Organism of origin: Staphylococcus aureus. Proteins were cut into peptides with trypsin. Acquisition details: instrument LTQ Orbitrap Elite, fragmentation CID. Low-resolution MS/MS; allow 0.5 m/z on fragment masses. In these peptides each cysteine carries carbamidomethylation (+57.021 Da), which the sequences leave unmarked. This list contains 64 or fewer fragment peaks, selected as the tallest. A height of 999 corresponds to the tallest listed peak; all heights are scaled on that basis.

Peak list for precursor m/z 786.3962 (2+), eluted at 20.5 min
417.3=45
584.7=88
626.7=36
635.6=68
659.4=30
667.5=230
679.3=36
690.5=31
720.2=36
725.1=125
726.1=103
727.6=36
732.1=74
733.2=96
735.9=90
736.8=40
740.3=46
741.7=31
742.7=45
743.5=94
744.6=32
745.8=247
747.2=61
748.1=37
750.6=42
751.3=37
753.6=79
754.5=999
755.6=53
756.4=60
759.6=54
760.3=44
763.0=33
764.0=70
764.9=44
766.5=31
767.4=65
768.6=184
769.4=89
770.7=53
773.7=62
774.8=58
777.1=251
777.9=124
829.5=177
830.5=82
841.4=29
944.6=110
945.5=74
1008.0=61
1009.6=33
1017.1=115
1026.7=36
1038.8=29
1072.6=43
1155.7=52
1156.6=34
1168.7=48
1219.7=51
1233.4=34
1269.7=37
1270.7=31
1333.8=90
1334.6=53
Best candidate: THNM[Oxidation]KDGIIELER - 0.99
Formula: C65H110N20O23S
Theoretical neutral mass: 1570.7773 Da
Measured neutral mass: 1570.778 Da
Assigned peaks: 417.3 y3, 659.4 y5, 829.5 y7, 944.6 y8, 1072.6 y9, 1219.7 y10, 1333.8 y11, 667.5 y11²⁺, 735.9 y12²⁺, 743.5 b6, 1026.7 b9, 1155.7 b10, 754.5 y6-H2O, 1009.6 b9-NH3, 744.6 b6 13C, 830.5 y7 13C, 945.5 y8 13C, 1156.6 b10 13C, 1334.6 y11 13C